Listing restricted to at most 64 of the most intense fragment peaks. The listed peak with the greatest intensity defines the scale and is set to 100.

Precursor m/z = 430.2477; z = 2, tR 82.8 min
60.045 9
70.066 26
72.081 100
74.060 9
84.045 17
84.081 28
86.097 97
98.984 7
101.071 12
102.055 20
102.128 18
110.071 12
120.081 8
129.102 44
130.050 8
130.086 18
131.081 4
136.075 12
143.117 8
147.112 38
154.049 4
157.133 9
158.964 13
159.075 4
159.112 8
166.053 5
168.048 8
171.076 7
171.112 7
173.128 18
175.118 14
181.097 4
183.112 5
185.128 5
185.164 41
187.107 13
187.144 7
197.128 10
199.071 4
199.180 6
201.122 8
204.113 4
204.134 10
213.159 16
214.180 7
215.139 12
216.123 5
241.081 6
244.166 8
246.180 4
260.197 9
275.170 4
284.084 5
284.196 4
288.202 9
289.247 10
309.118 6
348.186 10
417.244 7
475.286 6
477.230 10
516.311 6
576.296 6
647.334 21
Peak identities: 60.045 = immonium S; 72.081 = immonium V; 84.045 = immonium E-H2O; 84.081 = immonium K-NH3; 86.097 = immonium L/I; 102.055 = immonium E; 129.102 = y1-H2O; 130.086 = y1-NH3; 143.117 = int. AV-CO; 147.112 = y1; 157.133 = int. LA-CO; 171.112 = int. AV; 185.128 = int. LA; 185.164 = a2; 187.107 = y2-NH3; 204.134 = y2; 213.159 = b2; 284.196 = b3; 348.186 = y4; 477.230 = y5; 576.296 = y6; 647.334 = y7
Suggested sequence: VLAVEGSGK
Match confidence: secure
Explained intensity: 60% | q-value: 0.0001 | Order not shown by the fragments: V1-L2, G6-S7

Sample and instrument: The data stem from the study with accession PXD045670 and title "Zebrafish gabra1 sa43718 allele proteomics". This one is from Danio rerio. Conditions of this sample: material: whole brain homogenate. The protease here was trypsin. Run on Q Exactive.